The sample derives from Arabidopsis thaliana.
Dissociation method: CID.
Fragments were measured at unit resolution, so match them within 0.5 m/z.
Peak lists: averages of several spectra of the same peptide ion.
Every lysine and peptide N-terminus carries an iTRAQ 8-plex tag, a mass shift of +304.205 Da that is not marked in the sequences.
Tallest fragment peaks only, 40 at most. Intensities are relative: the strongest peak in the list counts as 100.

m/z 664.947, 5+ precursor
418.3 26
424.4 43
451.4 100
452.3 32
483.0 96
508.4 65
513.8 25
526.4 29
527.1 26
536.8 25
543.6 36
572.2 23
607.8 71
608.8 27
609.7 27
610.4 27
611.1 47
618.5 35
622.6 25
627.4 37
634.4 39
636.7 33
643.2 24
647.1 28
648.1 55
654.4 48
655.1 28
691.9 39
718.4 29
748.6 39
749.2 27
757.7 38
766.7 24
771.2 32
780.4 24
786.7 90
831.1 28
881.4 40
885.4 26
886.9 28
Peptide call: LYVGNLSWGVDDMALENLFNEQGK
Probability: 90%
Competing matches: none
Mods: only the fixed ones
Matched intensity: 21%
Backbone bonds with an ion: 5 of 23
Protein's organism: Arabidopsis thaliana
Stretches of unproven order: Y2-L18, F19-E21
Peak assignments:
418.3: b1
451.4: y1
452.3: y1 13C
508.4: y2
513.8: y6^2+
618.5: y3-H2O
636.7: y3